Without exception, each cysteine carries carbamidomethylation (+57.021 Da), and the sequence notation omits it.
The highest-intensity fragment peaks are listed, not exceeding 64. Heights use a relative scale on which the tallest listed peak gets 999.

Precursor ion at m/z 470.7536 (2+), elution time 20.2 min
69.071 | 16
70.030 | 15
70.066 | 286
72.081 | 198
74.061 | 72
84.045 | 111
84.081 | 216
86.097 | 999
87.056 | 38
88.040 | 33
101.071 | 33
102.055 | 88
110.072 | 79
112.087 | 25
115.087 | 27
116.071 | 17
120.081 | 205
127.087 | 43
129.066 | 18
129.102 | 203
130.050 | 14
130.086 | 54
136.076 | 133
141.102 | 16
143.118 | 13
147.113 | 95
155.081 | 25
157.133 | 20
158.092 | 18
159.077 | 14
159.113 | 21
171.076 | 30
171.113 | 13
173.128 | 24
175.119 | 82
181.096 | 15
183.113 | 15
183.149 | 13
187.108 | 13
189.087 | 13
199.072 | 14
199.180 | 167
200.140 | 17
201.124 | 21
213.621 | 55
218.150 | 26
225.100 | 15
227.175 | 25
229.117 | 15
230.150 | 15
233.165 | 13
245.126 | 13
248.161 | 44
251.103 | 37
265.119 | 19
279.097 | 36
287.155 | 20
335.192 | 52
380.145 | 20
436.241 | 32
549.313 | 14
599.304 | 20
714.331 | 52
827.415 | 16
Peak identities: 74.06 imm. T, 84.08 imm. K-NH3, 86.10 imm. L/I, 88.04 imm. D, 129.10 y1-H2O, 130.09 y1-NH3, 136.08 imm. Y, 147.11 y1, 171.08 int(TS-H2O), 189.09 int(TS), 199.18 a2, 201.12 int(ID-CO), 227.18 b2, 229.12 int(ID), 230.15 y2-H2O, 248.16 y2, 251.10 int(DY-CO), 265.12 int(YT), 279.10 int(DY), 335.19 y3, 380.15 int(DYT), 436.24 y4, 599.30 y5, 714.33 y6, 827.42 y7
ID: LIDYTSTK (prob. 0.85); or LLDYTSTK (prob. 0.15)
Mods: none | Molecular formula: C42H69N9O15 | Theoretical neutral mass: 939.4913 Da | Precursor error: +1.4 ppm | Intensity explained: 59%

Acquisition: The peptides come from proteins digested with trypsin. Fragmentation was carried out by HCD.